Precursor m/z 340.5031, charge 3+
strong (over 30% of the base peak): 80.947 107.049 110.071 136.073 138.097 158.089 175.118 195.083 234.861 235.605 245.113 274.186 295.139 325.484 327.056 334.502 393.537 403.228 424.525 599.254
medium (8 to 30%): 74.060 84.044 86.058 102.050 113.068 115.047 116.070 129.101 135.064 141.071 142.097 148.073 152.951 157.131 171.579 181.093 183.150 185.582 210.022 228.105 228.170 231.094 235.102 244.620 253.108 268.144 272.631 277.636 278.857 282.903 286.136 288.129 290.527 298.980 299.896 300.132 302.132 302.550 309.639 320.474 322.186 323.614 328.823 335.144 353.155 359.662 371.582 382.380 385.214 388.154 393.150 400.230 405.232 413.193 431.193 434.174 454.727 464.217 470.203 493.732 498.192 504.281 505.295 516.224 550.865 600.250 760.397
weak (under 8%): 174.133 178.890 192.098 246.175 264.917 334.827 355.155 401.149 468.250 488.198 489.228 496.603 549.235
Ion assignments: y1 +R 175.118, y2 +V 274.186, y3 +E 403.228, y4 +T 504.281, b4 353.155, b5 +Y 516.224, y1-NH3 158.089, y3-H2O 385.214, b4-H2O 335.144, b6-H2O 599.254, b6-H2O^2+ 300.132, p-H2O^3+ 334.502, p-NH3^3+ 334.827, imm(T) 74.060, imm(E-H2O) 84.044, imm(H) 110.071, imm(Y) 136.073
Putative peptide: GGHTYTEVR
Chance of being right: 0.99
Formula: C43H66N14O15 | Theoretical neutral mass: 1018.4832 Da | Error: +4.2 ppm | Protein: 2-oxoglutarate synthase subunit KorA (porA, I3R4C1) | Location: 48-56 | Taxon: Haloferax mediterranei | Precursor neutral mass: 1018.487 Da | Order not shown by the fragments: G1-T4

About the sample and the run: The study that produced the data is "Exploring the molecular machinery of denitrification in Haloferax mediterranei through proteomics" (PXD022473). Material from Haloferax mediterranei ATCC 33500 was analysed. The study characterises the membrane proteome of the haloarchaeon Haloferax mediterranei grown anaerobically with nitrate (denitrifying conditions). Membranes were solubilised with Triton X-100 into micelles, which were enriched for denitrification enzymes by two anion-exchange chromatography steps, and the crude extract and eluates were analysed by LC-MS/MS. Recorded for this sample: strain: R-4 (ATCC 33500); material: membrane fraction (detergent micelles); genotype: wild type; treatment: anaerobic with 50 mM nitrate (denitrifying); time: 6 days anaerobic incubation; medium: 20% salt water with 0.5% yeast extract; extract: Triton X-100 solubilised membrane proteins; method: reversed-phase peptide LC, positive ESI QTOF, Auto MS/MS. The sample was digested using trypsin. Fragmentation mode: CID.